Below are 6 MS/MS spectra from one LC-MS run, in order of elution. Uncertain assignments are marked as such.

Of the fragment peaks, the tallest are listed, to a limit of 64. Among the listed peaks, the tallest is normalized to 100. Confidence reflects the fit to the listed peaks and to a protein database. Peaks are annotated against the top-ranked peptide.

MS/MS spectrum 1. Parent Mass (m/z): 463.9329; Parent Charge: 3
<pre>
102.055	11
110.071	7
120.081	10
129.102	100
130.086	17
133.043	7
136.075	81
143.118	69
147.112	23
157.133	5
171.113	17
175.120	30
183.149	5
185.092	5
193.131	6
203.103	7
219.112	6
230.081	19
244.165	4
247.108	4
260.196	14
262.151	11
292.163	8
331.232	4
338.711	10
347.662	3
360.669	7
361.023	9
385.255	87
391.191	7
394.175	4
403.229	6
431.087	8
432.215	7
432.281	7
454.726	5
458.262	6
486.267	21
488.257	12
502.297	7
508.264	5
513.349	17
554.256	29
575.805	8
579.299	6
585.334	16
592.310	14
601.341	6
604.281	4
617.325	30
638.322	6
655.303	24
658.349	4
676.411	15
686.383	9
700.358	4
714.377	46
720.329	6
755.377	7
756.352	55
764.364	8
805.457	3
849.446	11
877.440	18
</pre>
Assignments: no assignments
ID: no confident match

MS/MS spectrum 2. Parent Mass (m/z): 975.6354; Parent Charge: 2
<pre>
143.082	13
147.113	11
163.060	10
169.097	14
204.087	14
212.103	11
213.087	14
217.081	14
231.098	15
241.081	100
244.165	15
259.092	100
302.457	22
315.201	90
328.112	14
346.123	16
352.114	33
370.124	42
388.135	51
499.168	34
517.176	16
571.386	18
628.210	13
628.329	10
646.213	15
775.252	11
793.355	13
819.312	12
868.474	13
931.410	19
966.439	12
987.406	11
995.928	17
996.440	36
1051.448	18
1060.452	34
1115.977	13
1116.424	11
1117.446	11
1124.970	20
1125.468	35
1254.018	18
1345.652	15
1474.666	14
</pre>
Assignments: no assignments
ID: unknown

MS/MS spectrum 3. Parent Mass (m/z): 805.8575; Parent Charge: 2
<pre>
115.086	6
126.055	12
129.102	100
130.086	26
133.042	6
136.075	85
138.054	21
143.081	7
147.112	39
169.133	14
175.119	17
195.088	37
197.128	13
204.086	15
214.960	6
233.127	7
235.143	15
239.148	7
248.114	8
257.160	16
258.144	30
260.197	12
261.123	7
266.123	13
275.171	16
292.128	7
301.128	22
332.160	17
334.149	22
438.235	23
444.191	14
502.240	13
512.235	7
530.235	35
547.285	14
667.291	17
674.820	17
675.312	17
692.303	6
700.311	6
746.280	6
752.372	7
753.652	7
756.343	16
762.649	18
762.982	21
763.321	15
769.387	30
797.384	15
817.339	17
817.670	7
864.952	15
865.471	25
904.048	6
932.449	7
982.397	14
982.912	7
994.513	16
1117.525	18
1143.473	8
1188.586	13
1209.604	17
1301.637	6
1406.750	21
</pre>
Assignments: no assignments
ID: unknown

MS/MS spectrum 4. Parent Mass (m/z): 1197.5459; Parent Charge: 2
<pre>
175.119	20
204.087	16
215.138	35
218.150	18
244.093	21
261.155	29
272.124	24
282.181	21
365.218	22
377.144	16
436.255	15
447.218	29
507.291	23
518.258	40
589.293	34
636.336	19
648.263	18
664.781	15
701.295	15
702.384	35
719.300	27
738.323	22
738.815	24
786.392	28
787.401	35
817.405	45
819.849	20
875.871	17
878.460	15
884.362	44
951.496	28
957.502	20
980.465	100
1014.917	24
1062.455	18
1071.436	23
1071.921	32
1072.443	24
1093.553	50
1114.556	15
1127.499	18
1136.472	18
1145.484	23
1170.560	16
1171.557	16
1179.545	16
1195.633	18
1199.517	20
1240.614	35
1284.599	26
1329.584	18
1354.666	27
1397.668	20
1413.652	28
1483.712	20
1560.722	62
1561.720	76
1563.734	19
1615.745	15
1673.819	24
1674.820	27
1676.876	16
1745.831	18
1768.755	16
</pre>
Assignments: no assignments
ID: no confident match

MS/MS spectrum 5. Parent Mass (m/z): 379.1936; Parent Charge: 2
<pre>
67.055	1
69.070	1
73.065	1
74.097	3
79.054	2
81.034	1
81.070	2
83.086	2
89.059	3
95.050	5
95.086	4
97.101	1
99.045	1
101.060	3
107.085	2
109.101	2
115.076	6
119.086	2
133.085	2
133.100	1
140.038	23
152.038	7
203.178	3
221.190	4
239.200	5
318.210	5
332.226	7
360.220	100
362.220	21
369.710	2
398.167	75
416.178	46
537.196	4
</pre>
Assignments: no assignments
ID: not identified

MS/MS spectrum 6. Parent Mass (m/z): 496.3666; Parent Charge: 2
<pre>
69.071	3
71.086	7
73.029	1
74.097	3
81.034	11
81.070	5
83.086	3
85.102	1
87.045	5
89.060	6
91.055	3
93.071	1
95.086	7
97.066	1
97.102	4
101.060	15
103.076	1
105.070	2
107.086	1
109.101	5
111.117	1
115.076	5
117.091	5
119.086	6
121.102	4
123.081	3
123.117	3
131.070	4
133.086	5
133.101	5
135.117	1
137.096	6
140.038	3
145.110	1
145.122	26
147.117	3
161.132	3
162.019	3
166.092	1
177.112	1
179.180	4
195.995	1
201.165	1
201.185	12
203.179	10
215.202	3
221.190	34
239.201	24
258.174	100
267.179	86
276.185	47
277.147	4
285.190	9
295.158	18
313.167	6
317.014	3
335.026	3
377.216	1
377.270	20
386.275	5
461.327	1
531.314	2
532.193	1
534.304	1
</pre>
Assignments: no assignments
ID: unassigned

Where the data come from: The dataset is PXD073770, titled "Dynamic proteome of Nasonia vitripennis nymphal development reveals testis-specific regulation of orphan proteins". The sample was taken from Nasonia vitripennis. Enzyme used for proteolysis: trypsin. Source instrument: Q Exactive HF.